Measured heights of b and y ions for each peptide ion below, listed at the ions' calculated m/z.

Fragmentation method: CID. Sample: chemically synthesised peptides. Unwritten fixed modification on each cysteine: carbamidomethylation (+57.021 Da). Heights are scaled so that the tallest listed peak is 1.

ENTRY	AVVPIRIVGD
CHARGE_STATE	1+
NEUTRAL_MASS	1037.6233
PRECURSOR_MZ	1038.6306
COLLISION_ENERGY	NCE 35
m/z|int|ion
290.135|0.01|y_3
367.234|0.12|b_4
403.219|0.01|y_4
480.318|0.03|b_5
559.320|0.11|y_5
636.419|0.68|b_6
672.404|0.03|y_6
749.503|0.16|b_7
769.457|0.56|y_7
848.572|0.25|b_8
868.525|0.14|y_8
905.593|1.00|b_9
967.594|0.04|y_9
END

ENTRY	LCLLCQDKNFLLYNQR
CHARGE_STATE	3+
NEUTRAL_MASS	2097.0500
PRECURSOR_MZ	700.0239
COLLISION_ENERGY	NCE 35
m/z|int|ion
209.114|0.01|y_3^2+
274.122|0.09|b_2
290.646|0.01|y_4^2+
303.178|0.03|y_2
347.188|0.05|y_5^2+
387.206|0.15|b_3
403.730|0.06|y_6^2+
417.220|0.22|y_3
477.264|0.02|y_7^2+
500.290|0.07|b_4
516.254|0.01|b_8^2+
534.285|0.02|y_8^2+
573.276|0.05|b_9^2+
580.284|1.00|y_4
598.333|0.03|y_9^2+
646.810|0.53|b_10^2+
655.846|0.02|y_10^2+
660.321|0.04|b_5
693.368|0.85|y_5
703.352|0.04|b_11^2+
719.875|0.02|y_11^2+
759.894|0.24|b_12^2+
788.379|0.05|b_6
799.891|0.14|y_12^2+
806.452|0.36|y_6
841.426|0.10|b_13^2+
856.433|0.18|y_13^2+
898.447|0.04|b_14^2+
903.406|0.04|b_7
912.975|0.42|y_14^2+
953.520|0.04|y_7
962.476|0.03|b_15^2+
992.990|0.02|y_15^2+
1031.501|0.04|b_8
1067.563|0.02|y_8
1145.544|0.03|b_9
1195.658|0.01|y_9
1292.613|0.04|b_10
1310.685|0.01|y_10
1405.697|0.02|b_11
END

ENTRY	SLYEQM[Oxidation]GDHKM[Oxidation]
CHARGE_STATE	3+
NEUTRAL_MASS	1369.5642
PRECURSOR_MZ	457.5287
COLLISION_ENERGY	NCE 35
m/z|int|ion
166.053|0.01|y_1
201.123|0.07|b_2
216.107|0.01|y_3^2+
294.148|0.01|y_2
302.131|0.01|y_5^2+
364.187|0.01|b_3
375.649|0.01|y_6^2+
431.207|0.01|y_3
439.678|0.02|y_7^2+
493.229|0.01|b_4
504.200|0.04|y_8^2+
546.234|0.01|y_4
585.731|1.00|y_9^2+
603.255|0.01|y_5
603.266|0.01|b_10^2+
621.288|0.01|b_5
642.273|0.01|y_10^2+
750.291|0.01|y_6
768.323|0.01|b_6
825.345|0.01|b_7
878.349|0.01|y_7
940.372|0.01|b_8
1007.392|0.01|y_8
END

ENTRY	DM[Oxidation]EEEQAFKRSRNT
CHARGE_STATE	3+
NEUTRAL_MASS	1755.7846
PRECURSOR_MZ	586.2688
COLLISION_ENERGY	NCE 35
m/z|int|ion
234.108|0.01|y_2
239.124|0.01|y_4^2+
263.070|0.05|b_2
317.175|0.01|y_5^2+
381.222|0.01|y_6^2+
390.210|0.01|y_3
392.112|0.03|b_3
454.757|0.04|y_7^2+
477.242|0.02|y_4
490.275|0.06|y_8^2+
521.155|0.04|b_4
554.305|0.19|y_9^2+
562.732|0.04|b_9^2+
618.826|0.14|y_10^2+
633.343|0.01|y_5
640.782|0.01|b_10^2+
650.197|0.02|b_5
683.347|0.24|y_11^2+
684.298|0.24|b_11^2+
747.868|1.00|y_12^2+
761.438|0.01|y_6
762.349|0.02|b_12^2+
778.256|0.01|b_6
819.370|0.11|b_13^2+
821.386|0.01|y_13^2+
849.293|0.01|b_7
908.506|0.01|y_7
979.543|0.01|y_8
996.362|0.01|b_8
1107.602|0.01|y_9
1124.456|0.01|b_9
1236.644|0.01|y_10
1365.687|0.01|y_11
END

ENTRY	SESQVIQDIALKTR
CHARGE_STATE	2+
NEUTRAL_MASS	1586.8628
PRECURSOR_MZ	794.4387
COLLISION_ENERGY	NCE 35
m/z|int|ion
276.167|0.08|y_2
304.114|0.02|b_3
404.262|0.17|y_3
432.173|0.06|b_4
472.780|0.01|y_8^2+
517.346|0.19|y_4
529.322|0.03|y_9^2+
531.241|0.20|b_5
578.856|0.05|y_10^2+
588.383|0.33|y_5
642.885|0.05|y_11^2+
644.325|0.09|b_6
686.401|0.61|y_12^2+
701.467|0.49|y_6
707.383|0.01|b_13^2+
750.923|0.02|y_13^2+
772.384|0.06|b_7
816.494|0.41|y_7
887.411|0.10|b_8
944.552|0.81|y_8
1000.495|0.06|b_9
1057.636|1.00|y_9
1071.532|0.07|b_10
1156.705|0.25|y_10
1184.616|0.06|b_11
1284.763|0.02|y_11
1312.711|0.01|b_12
1371.795|0.03|y_12
1413.758|0.04|b_13
END

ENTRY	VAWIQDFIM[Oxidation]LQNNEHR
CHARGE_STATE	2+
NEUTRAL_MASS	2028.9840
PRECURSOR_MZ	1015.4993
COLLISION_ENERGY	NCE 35
m/z|int|ion
312.178|0.17|y_2
357.192|0.25|b_3
441.220|0.10|y_3
470.276|0.14|b_4
529.246|0.01|y_8^2+
555.263|0.20|y_4
598.335|0.07|b_5
659.322|0.05|y_10^2+
669.306|0.67|y_5
713.362|0.17|b_6
716.836|0.05|y_11^2+
780.865|0.29|y_12^2+
797.365|0.79|y_6
837.407|0.36|y_13^2+
860.430|0.22|b_7
910.449|0.77|y_7
928.443|0.05|b_15^2+
973.514|0.25|b_8
1057.484|1.00|y_8
1120.550|0.17|b_9
1170.568|0.56|y_9
1233.634|0.17|b_10
1317.637|0.61|y_10
1361.692|0.09|b_11
1432.664|0.52|y_11
1475.735|0.04|b_12
1560.722|0.34|y_12
1589.778|0.03|b_13
1673.806|0.05|y_13
1718.821|0.04|b_14
1855.880|0.11|b_15
1859.886|0.01|y_14
END

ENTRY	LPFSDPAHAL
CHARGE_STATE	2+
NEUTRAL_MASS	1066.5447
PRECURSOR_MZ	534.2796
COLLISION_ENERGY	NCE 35
m/z|int|ion
203.139|0.02|y_2
211.144|0.06|b_2
254.648|0.01|y_5^2+
312.161|0.01|y_6^2+
340.198|0.04|y_3
358.213|0.06|b_3
429.211|0.10|y_8^2+
433.214|0.42|b_8^2+
445.245|0.05|b_4
477.738|1.00|y_9^2+
508.288|0.40|y_5
560.271|0.33|b_5
623.315|0.06|y_6
710.347|0.16|y_7
728.361|0.28|b_7
857.415|0.24|y_8
865.420|0.05|b_8
936.457|0.02|b_9
954.468|0.03|y_9
END

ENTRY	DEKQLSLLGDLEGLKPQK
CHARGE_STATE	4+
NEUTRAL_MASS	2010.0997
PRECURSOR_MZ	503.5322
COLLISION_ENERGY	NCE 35
m/z|int|ion
147.113|0.01|y_1
167.445|0.01|y_4^3+
187.090|0.01|b_3^2+
205.139|0.01|y_5^3+
224.146|0.01|y_6^3+
245.077|0.01|b_2
251.119|0.01|b_4^2+
267.161|0.01|y_7^3+
275.171|0.01|y_2
307.661|0.01|b_5^2+
335.716|0.01|y_6^2+
343.198|0.01|y_9^3+
351.177|0.04|b_6^2+
362.205|0.01|y_10^3+
372.224|0.01|y_3
373.172|0.01|b_3
399.899|0.15|y_11^3+
400.237|0.15|y_7^2+
407.719|0.07|b_7^2+
437.594|0.07|y_12^3+
456.779|0.02|y_8^2+
464.261|0.21|b_8^2+
466.605|0.03|y_13^3+
492.772|0.01|b_9^2+
500.319|0.01|y_4
504.299|0.01|y_14^3+
514.293|0.03|y_9^2+
542.803|1.00|y_10^2+
547.302|0.01|b_15^3+
550.285|0.01|b_10^2+
589.684|0.06|y_16^3+
599.346|0.21|y_11^2+
613.403|0.01|y_5
614.314|0.02|b_5
622.339|0.01|b_17^3+
632.698|0.01|y_17^3+
655.888|0.17|y_12^2+
670.425|0.01|y_6
671.348|0.01|b_12^2+
699.404|0.04|y_13^2+
699.859|0.04|b_13^2+
701.346|0.03|b_6
755.946|0.01|y_14^2+
756.401|0.01|b_14^2+
799.467|0.01|y_7
814.430|0.09|b_7
820.449|0.01|b_15^2+
912.551|0.01|y_8
927.515|0.01|b_8
1027.578|0.01|y_9
1084.600|0.01|y_10
1398.711|0.01|b_13
END

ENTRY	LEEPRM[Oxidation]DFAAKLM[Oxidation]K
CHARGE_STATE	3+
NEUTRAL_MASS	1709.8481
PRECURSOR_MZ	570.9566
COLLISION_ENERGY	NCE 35
m/z|int|ion
204.120|0.01|y_3^2+
243.134|0.22|b_2
268.167|0.01|y_4^2+
294.148|0.02|y_2
303.686|0.02|y_5^2+
313.169|0.01|b_5^2+
339.204|0.04|y_6^2+
372.177|0.07|b_3
386.687|0.01|b_6^2+
407.232|0.05|y_3
412.739|0.41|y_7^2+
444.200|0.04|b_7^2+
469.229|0.04|b_4
470.252|0.01|y_8^2+
517.734|0.07|b_8^2+
535.327|0.06|y_4
543.770|0.05|y_9^2+
553.253|0.09|b_9^2+
588.771|0.03|b_10^2+
606.364|0.20|y_5
621.820|0.02|y_10^2+
625.330|0.01|b_5
652.819|0.01|b_11^2+
670.347|0.50|y_11^2+
677.401|0.16|y_6
709.361|0.02|b_12^2+
734.868|1.00|y_12^2+
772.366|0.01|b_6
782.879|0.08|b_13^2+
799.389|0.37|y_13^2+
824.470|0.05|y_7
887.393|0.19|b_7
939.497|0.01|y_8
1034.461|0.02|b_8
1086.532|0.01|y_9
1105.498|0.01|b_9
1176.535|0.02|b_10
1304.630|0.01|b_11
END

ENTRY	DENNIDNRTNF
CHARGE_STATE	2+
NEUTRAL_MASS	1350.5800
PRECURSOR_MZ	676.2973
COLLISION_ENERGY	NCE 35
m/z|int|ion
245.077|0.04|b_2
280.129|0.04|y_2
326.164|0.01|y_5^2+
359.120|0.02|b_3
381.177|0.04|y_3
440.220|0.01|y_7^2+
473.163|0.12|b_4
486.212|0.02|b_8^2+
497.241|0.01|y_8^2+
536.736|0.02|b_9^2+
537.278|0.18|y_4
554.263|0.11|y_9^2+
586.247|0.58|b_5
593.758|0.28|b_10^2+
618.784|0.07|y_10^2+
651.321|0.12|y_5
701.274|0.04|b_6
766.348|1.00|y_6
815.317|0.04|b_7
879.432|0.17|y_7
971.418|0.12|b_8
993.475|0.07|y_8
1072.465|0.09|b_9
1107.518|0.03|y_9
1186.508|0.01|b_10
END

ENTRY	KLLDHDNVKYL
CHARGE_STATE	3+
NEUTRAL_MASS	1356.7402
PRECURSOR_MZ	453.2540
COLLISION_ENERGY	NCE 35
m/z|int|ion
132.102|0.03|y_1
178.139|0.01|b_3^2+
212.134|0.01|y_3^2+
242.186|0.02|b_2
295.165|0.48|y_2
304.182|0.09|b_5^2+
318.689|0.01|y_5^2+
355.270|0.02|b_3
361.695|0.20|b_6^2+
376.203|0.03|y_6^2+
418.717|0.05|b_7^2+
423.260|0.13|y_3
444.732|0.25|y_7^2+
468.251|0.10|b_8^2+
470.297|0.10|b_4
502.246|0.10|y_8^2+
522.329|0.09|y_4
532.298|0.19|b_9^2+
558.788|0.55|y_9^2+
607.356|0.08|b_5
613.830|0.22|b_10^2+
615.330|1.00|y_10^2+
636.372|0.21|y_5
722.383|0.01|b_6
751.398|0.16|y_6
836.426|0.01|b_7
888.457|0.01|y_7
935.495|0.17|b_8
1003.484|0.01|y_8
1063.589|0.01|b_9
1116.568|0.01|y_9
END

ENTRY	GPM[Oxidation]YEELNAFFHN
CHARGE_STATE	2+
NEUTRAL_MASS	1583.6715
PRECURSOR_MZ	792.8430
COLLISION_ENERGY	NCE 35
m/z|int|ion
270.120|0.13|y_2
302.117|0.05|b_3
417.188|0.29|y_3
465.180|0.11|b_4
496.235|0.01|y_8^2+
564.257|0.93|y_4
594.223|0.27|b_5
635.294|0.61|y_5
642.288|0.03|y_10^2+
715.806|0.23|y_11^2+
723.265|0.26|b_6
726.816|0.52|b_12^2+
749.337|1.00|y_6
764.332|0.31|y_12^2+
836.349|0.44|b_7
862.421|0.61|y_7
950.392|0.17|b_8
991.463|0.82|y_8
1021.430|0.41|b_9
1120.506|0.54|y_9
1168.498|0.23|b_10
1283.569|0.50|y_10
1315.566|0.18|b_11
1430.604|0.08|y_11
1452.625|0.01|b_12
END